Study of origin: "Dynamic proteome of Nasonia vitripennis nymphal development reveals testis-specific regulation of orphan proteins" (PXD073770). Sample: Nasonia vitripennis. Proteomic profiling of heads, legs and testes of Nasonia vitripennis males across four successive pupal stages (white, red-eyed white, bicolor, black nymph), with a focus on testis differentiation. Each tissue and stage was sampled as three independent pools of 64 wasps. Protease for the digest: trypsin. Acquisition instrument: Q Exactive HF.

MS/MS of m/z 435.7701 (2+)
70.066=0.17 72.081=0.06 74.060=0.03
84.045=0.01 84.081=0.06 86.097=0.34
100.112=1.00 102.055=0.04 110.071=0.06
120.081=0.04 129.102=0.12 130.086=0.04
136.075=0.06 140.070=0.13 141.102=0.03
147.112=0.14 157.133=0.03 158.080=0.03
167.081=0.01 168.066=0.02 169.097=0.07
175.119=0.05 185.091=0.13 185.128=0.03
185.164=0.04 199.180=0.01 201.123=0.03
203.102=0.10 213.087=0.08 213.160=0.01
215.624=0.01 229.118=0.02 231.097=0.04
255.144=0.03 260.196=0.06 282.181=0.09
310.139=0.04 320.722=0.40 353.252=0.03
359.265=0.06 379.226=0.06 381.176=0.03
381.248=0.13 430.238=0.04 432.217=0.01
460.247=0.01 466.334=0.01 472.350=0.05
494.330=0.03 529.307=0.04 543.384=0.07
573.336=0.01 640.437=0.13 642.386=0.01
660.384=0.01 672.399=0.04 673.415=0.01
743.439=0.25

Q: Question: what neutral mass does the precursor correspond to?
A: It is 869.526 Da, since (m/z − 1.00728) × 2 gives that value.

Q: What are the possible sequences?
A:
#1 ETPAIVIK - confident, 99%

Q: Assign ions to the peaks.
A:
mz,ion
320.722,y6++
86.097,Imm-L/I
70.066,Imm-P
147.112,y1
381.248,internal PAIV
640.437,y6
129.102,y1-H2O
203.102,a2
282.181,internal PAI
213.087,b2-H2O
543.384,y5
72.081,Imm-V
84.081,Imm-K-NH3
260.196,y2
359.265,y3
472.350,y4
102.055,a1
130.086,y1-NH3
231.097,b2
310.139,b3-H2O
381.176,b4-H2O
494.330,internal PAIVI
74.060,Imm-T
84.045,Imm-E-H2O

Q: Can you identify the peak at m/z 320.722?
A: For m/z 320.722, the assignment is y6++: the last 6 residues (PAIVIK), charge 2+.

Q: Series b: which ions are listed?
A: b2.

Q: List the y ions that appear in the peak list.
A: y1, y2, y3, y4, y5 and y6.

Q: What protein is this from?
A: Eukaryotic translation initiation factor 4 gamma 2 (A0A7M7LQN9), residues 529 to 536; number of other genes with the same peptide: 1.